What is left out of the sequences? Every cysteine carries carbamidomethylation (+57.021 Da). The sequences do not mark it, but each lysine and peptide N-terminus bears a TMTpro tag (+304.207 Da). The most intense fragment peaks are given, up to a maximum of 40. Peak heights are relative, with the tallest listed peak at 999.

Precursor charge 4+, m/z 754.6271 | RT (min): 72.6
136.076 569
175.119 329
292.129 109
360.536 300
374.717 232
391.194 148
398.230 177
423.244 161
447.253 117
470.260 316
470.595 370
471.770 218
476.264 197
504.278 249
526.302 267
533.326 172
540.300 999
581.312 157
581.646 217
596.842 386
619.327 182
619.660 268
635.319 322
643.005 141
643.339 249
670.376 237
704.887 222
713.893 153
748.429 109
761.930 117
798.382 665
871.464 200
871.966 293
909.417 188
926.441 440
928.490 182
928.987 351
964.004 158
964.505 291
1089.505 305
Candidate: RSEAPPHIFSISDNAYQYMLTDR
Conf.: 99%
Alternative assignments: nothing close
Modifications: only the fixed ones
Chemical formula: C127[13C]7H204N34[15N]2O41S
Monoisotopic mass: 3014.4881 Da
Error: -2.9 ppm
Share of listed intensity explained: 88%
Bond coverage: 16 of 22
What each peak is: b7++ = 540.300, y6 = 798.382, imm. Y = 136.076, y7 = 926.441, b8++ = 596.842, b14++ iso1 = 928.987, y1 = 175.119, y5 = 635.319, y8 = 1089.505, b7+++ = 360.536, b13++ iso1 = 871.966, b15++ iso1 = 964.505, b14+++ iso1 = 619.660, b15+++ iso1 = 643.339, y4 = 504.278, b9++ = 670.376, b4++ = 374.717, b10-H2O++ = 704.887, b6++ = 471.770, b13+++ iso1 = 581.646, b13++ = 871.464, b10+++ = 476.264, y7-NH3 = 909.417, b14+++ = 619.327, b14++ = 928.490, b8+++ = 398.230, b5++ = 423.244, b15++ = 964.004, b13+++ = 581.312, b10++ = 713.893, y3 = 391.194, b15+++ = 643.005, b9+++ = 447.253, b4 = 748.429, internal-YQ = 292.129

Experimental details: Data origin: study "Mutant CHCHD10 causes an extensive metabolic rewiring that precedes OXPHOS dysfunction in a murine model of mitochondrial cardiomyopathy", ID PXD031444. Derived from Mus musculus. Enzyme used for proteolysis: trypsin. Instrument: Orbitrap Fusion Lumos, HCD.